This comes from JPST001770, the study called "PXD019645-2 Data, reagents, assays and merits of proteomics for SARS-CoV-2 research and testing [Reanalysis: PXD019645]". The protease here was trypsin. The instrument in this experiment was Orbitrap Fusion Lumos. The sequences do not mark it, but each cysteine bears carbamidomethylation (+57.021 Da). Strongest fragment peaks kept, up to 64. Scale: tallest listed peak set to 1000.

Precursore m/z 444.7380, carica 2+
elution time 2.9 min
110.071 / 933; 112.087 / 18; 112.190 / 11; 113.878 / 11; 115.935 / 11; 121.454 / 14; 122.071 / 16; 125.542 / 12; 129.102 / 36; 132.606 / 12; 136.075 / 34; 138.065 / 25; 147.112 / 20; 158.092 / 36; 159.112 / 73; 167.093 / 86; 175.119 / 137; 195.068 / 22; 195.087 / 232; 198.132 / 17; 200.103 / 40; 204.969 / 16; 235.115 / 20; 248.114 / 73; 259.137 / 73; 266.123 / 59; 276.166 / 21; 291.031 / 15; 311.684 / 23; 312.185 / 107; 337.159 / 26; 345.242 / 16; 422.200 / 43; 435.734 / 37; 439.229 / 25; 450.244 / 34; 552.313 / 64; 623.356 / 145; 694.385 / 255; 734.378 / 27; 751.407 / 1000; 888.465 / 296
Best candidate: HGAALYTR
Conf.: very high, 99%
Calculated mass: 887.4613 Da
Precursor mass error: +0.1 ppm
Cleavages seen: 7 of 7
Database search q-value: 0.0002
Measured neutral mass: 887.461 Da
Residues whose order the peaks leave open: none
Peak assignments: [(175.119, "y1"), (276.166, "y2"), (439.229, "y3"), (552.313, "y4"), (623.356, "y5"), (694.385, "y6"), (751.407, "y7"), (195.087, "b2"), (266.123, "b3"), (337.159, "b4"), (450.244, "b5"), (158.092, "y1-NH3"), (259.137, "y2-NH3"), (422.200, "y3-NH3"), (734.378, "y7-NH3"), (248.114, "b3-H2O"), (167.093, "a2"), (435.734, "parent-H2O(2+)"), (888.465, "parent"), (200.103, "internal-GAA"), (110.071, "imm(H)"), (112.087, "imm(R-NH3)"), (136.075, "imm(Y)")]